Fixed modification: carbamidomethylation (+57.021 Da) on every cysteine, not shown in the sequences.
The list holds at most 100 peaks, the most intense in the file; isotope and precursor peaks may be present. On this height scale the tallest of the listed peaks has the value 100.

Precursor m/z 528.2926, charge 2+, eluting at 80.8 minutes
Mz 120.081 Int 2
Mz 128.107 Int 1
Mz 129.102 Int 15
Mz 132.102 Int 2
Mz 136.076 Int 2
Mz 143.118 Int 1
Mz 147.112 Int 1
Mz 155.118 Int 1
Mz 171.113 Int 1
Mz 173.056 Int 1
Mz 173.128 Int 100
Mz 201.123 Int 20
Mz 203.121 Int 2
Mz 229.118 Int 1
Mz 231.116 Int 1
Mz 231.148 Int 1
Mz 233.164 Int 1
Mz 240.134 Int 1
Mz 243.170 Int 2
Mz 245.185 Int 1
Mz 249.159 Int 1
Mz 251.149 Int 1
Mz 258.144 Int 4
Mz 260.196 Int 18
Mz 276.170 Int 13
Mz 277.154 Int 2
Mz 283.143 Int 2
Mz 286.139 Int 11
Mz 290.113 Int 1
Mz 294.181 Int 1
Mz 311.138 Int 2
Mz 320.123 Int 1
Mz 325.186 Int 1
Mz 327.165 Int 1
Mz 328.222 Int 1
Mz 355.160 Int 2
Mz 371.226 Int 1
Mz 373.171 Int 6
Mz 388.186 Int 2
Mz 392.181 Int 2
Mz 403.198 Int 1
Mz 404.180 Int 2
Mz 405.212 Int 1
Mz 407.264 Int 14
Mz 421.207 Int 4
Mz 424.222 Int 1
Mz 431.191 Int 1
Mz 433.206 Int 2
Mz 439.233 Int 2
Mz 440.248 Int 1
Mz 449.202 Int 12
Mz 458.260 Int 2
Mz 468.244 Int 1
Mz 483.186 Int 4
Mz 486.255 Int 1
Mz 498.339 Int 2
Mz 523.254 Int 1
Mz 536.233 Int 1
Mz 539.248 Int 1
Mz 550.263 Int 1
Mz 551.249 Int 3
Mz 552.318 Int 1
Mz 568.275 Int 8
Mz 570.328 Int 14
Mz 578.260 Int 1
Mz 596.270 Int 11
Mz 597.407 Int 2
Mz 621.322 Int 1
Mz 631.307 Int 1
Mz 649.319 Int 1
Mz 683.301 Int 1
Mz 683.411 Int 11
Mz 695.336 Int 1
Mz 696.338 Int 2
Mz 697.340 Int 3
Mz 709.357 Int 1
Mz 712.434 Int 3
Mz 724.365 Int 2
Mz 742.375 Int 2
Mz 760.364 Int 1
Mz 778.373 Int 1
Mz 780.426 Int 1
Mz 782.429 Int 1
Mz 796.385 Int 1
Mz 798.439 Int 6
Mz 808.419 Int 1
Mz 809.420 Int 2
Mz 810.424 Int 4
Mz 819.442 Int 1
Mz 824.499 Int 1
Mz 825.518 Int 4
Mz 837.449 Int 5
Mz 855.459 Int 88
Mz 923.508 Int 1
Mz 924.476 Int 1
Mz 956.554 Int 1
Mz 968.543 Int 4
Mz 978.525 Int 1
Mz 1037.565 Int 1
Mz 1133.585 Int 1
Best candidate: SLGDIYFKL
P(correct): 99%
Close rivals: nothing close
Modifications: none
Elemental formula: C51H78N10O14
Calculated monoisotopic mass: 1054.5699 Da
Mass error: +0.7 ppm
Explained intensity: 78%
Bonds covered: 8 of 8
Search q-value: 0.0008
Neutral mass: 1054.571 Da
Identified fragments: 120.081: immonium F; 132.102: y1; 136.076: immonium Y; 143.118: int(LG-CO); 171.113: int(LG); 173.056: int(GD); 173.128: a2; 201.123: b2; 229.118: int(DI); 240.134: b3-H2O; 243.170: y2-NH3; 258.144: b3; 260.196: y2; 276.170: int(FK); 277.154: y4-NH3^2; 283.143: int(YF-CO); 286.139: int(LGD); 311.138: int(YF); 355.160: b4-H2O; 373.171: b4; 392.181: int(DIY); 407.264: y3; 424.222: int(IYF); 439.233: int(YFK); 449.202: int(GDIY); 458.260: a5; 468.244: b5-H2O; 486.255: b5; 539.248: int(DIYF); 552.318: y4-H2O; 570.328: y4; 621.322: a6; 631.307: b6-H2O; 649.319: b6; 683.411: y5; 778.373: b7-H2O; 780.426: y6-H2O; 796.385: b7; 798.439: y6; 837.449: y7-H2O; 855.459: y7; 924.476: b8; 968.543: y8
Apparently also in the isolation window: VMLDVPIRL (2+, m/z 528.32): 231.116: b2; 498.339: y4; 597.407: y5; 712.434: y6; 825.518: y7; 956.554: y8

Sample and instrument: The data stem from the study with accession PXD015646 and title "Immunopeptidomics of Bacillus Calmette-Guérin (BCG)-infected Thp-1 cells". Take into account that no protease digestion was applied to these peptides. The mass spectrometer was Orbitrap Fusion Lumos.